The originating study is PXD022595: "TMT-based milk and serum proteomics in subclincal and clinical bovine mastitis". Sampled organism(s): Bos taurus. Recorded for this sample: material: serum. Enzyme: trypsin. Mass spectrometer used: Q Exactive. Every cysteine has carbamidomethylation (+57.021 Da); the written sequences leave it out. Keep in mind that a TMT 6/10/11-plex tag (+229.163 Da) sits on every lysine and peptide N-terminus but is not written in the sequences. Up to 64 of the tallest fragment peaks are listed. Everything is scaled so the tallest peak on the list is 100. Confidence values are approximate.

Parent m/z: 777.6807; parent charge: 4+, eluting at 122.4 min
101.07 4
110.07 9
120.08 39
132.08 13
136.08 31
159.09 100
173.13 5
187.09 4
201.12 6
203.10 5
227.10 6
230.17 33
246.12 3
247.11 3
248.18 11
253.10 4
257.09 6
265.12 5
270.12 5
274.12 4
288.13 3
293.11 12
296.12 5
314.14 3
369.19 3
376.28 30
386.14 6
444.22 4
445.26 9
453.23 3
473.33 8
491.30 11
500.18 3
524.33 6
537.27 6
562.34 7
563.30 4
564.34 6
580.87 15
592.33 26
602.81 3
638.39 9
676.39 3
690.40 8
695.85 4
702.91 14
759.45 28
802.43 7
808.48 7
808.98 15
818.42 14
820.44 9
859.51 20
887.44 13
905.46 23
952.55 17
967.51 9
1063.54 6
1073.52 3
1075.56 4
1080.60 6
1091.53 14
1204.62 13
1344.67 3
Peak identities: 376.28 y1; 491.30 y2; 562.34 y3; 690.40 y4; 524.33 y5(2+); 580.87 y6(2+); 638.39 y7(2+); 702.91 y8(2+); 759.45 y9(2+); 808.98 y10(2+); 859.51 y11(2+); 952.55 y12(2+); 445.26 b2; 592.33 b3; 818.42 b5; 905.46 b6; 1091.53 b7; 1204.62 b8; 887.44 b6-18; 1073.52 b7-18; 564.34 a3; 1063.54 a7; 173.13 int TV-28; 201.12 int TV; 227.10 int PE; 246.12 int SW-28; 270.12 int WT-18; 274.12 int SW; 288.13 int WT; 296.12 int PES-18; 314.14 int PES; 101.07 immonium Q; 120.08 immonium F; 159.09 immonium W; 230.17 intact tag
Best hit: SQFPESWLWTVIEDLKQADK
Probability: 0.99
Error: -0.3 ppm
Explained intensity: 73%
Cleavages seen: 17 of 19
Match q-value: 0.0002
Protein: Complement C3 (C3, Q2UVX4)
Residues: 763-782
Taxon: Bos taurus
Order not fixed by the main ion series: S1-Q2, P4-E5